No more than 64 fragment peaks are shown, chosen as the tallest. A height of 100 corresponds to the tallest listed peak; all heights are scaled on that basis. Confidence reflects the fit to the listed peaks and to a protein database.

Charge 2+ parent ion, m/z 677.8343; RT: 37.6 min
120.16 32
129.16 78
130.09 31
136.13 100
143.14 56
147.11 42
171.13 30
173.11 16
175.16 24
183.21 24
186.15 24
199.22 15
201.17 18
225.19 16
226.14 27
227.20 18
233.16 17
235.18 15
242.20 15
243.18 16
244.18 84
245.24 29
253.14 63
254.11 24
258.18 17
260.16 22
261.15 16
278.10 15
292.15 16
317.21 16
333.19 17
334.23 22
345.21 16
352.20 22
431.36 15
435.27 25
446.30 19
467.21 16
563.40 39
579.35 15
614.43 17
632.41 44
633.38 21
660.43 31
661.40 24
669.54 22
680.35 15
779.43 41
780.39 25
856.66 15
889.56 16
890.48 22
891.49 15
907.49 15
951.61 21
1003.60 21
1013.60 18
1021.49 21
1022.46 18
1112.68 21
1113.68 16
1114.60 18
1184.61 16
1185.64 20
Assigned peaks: 147.11 = y1 | 260.16 = y2 | 317.21 = y3 | 446.30 = y4 | 632.41 = y6 | 779.43 = y7 | 907.49 = y8 | 1021.49 = y9 | 1184.61 = y10 | 171.13 = b2 | 334.23 = b3 | 129.16 = y1-H2O | 242.20 = y2-H2O | 243.18 = y2-NH3 | 890.48 = y8-NH3 | 143.14 = a2 | 120.16 = Imm-F | 136.13 = Imm-Y | 633.38 = y6 13C | 891.49 = y8-NH3 13C | 1022.46 = y9 13C
Best hit: AVYNQFGEEGLK
Conf.: high
Other contenders: none
Modified residues: none; Elemental formula: C61H91N15O20; Backbone bonds with an ion: 9 of 11; Protein: DnaJ homolog subfamily B member 13 (A0A913XY83); Residues the ladder does not order: A1-V2, G7-E8

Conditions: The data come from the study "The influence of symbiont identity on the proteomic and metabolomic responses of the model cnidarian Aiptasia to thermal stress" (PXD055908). The specimen is from Exaiptasia diaphana. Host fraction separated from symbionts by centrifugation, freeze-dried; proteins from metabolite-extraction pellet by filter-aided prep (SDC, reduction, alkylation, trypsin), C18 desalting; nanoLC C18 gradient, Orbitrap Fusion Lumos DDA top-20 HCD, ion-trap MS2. The peptides come from proteins digested with trypsin. Mass spectrometer: Orbitrap Fusion Lumos. Fragmentation method: HCD. Fragment masses are of low resolution, good to about 0.5 m/z.